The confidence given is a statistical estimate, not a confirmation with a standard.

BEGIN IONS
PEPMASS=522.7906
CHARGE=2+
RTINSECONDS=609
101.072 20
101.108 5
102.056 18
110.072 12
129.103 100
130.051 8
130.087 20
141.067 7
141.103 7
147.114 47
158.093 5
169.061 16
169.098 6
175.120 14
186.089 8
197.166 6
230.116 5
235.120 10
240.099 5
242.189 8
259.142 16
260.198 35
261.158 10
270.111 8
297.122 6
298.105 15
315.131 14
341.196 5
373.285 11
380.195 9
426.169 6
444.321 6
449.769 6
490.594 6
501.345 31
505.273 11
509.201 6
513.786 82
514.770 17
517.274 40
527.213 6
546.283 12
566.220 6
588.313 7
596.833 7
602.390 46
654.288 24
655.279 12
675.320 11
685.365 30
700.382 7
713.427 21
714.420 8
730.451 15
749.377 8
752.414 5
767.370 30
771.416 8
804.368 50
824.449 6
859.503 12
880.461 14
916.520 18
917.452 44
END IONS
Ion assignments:
147.114 → y1
260.198 → y2
373.285 → y3
444.321 → y4
501.345 → y5
602.390 → y6
730.451 → y7
859.503 → y8
916.520 → y9
186.089 → b2
315.131 → b3
129.103 → y1-H2O
130.087 → y1-NH3
242.189 → y2-H2O
713.427 → y7-NH3
169.061 → b2-NH3
297.122 → b3-H2O
298.105 → b3-NH3
426.169 → b4-NH3
527.213 → b5-NH3
654.288 → b7-H2O
655.279 → b7-NH3
767.370 → b8-H2O
880.461 → b9-H2O
101.072 → a1
158.093 → a2
513.786 → p-H2O++
230.116 → QT internal
101.108 → K immonium
102.056 → E immonium
Peptide call: QGEQTGAILK 99%
Precursor mass error: +5.3 ppm | Share of listed intensity explained: 61% | Backbone bonds with an ion: 9 of 9 | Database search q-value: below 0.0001 | Species: Acididesulfobacillus acetoxydans | Measured neutral mass: 1043.567 Da | Stretches of unproven order: none
Apparently also in the isolation window: MKLHELKPAPGSTR (3+, m/z 522.29): y1 175.120, y5 517.274, y6 588.313, y7 685.365, b6 752.414

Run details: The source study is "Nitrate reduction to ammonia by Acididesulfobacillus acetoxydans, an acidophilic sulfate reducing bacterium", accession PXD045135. Species: Acididesulfobacillus acetoxydans. Proteolysis: trypsin. Acquired on Orbitrap Exploris 480 with HCD.